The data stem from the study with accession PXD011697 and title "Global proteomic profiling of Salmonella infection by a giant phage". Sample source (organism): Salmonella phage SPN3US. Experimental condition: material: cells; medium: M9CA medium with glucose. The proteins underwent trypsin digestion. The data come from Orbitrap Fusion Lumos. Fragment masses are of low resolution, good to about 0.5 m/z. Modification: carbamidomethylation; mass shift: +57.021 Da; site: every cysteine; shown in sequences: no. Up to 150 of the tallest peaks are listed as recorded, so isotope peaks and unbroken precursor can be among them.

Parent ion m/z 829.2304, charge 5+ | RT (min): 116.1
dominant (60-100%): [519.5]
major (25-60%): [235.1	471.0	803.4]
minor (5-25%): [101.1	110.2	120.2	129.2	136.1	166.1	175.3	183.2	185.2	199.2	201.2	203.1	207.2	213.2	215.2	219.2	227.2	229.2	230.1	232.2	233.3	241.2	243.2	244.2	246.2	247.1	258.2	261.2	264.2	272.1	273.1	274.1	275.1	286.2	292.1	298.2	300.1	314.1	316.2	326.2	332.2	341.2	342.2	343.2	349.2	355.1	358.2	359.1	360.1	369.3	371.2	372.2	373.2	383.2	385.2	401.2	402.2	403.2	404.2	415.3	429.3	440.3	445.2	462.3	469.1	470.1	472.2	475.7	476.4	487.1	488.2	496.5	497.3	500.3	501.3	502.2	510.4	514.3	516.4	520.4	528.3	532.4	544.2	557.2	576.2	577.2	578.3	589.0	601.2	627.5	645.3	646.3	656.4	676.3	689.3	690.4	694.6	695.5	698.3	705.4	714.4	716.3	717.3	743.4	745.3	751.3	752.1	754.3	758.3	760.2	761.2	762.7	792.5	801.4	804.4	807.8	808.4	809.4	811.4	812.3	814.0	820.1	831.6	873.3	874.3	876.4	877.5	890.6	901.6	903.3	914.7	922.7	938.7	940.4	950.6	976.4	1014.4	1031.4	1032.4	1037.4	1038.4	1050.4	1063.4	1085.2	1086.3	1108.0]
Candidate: QYQENDLPDLIALHDRPFLLILDGVTDPHNLGACLR
Reliability: 99%
PTMs: only the fixed ones | Precursor error: +2.4 ppm | Intensity explained: 25% | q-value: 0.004 | Stretches of unproven order: Q1-Y2, Q3-D23, G24-V25, T26-D27, G32-R36
Annotation: 110.2 [imm(H)], 136.1 [imm(Y)], 264.2 [a2], 274.1 [b2-H2O], 292.1 [b2], 471.0 [y8++], 519.5 [y9++ or y4], 576.2 [y5], 577.2 [y5 isotope], 627.5 [y11++], 689.3 [y6], 690.4 [y6 isotope], 705.4 [y13++], 803.4 [y7], 804.4 [y7 isotope], 873.3 [b7-H2O], 940.4 [y8], 1037.4 [y9], 1038.4 [y9 isotope]